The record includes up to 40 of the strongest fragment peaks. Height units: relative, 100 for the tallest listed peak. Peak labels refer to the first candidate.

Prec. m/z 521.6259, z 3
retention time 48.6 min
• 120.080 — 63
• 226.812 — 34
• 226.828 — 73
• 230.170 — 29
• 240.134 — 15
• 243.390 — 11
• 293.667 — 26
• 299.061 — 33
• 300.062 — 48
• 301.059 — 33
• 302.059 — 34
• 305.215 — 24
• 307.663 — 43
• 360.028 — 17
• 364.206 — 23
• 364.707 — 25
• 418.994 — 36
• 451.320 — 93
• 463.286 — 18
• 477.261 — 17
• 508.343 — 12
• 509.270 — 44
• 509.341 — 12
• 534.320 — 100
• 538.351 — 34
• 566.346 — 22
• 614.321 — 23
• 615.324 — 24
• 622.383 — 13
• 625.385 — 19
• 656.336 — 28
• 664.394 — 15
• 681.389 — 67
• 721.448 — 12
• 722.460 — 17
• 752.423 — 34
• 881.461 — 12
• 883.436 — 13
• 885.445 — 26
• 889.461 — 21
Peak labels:
120.080,immonium F
305.215,intact tag
451.320,y1
463.286,b2
534.320,b3
538.351,y2
625.385,y3
664.394,y4-H2O
681.389,b4
752.423,b5
881.461,b6
Ranking:
1. (tmtpro)-ASAFAEGSSK(tmtpro) (prob. 0.99)
Molecular formula: C56[13C]14H113N13[15N]4O22; Monoisotopic mass: 1561.8597 Da; Mass error: -2.5 ppm; Share of listed intensity explained: 39%; Bond coverage: 8 of 9; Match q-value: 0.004; Source protein: TolA protein (Bd0676, Q6MQ11); Taxon: Bdellovibrio bacteriovorus; Precursor neutral mass: 1561.856 Da

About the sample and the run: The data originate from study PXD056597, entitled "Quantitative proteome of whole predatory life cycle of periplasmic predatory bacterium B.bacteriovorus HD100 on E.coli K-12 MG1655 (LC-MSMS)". The sample was taken from Bdellovibrio bacteriovorus HD100. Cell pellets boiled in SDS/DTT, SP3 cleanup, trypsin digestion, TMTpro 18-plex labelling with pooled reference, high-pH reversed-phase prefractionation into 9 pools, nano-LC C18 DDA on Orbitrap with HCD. Sample details: strain: HD100 and K-12 MG1655; material: cell pellet; genotype: wild type; medium: Ca/HEPES buffer. The proteins had been digested by trypsin. The spectra were recorded on Orbitrap Fusion Lumos.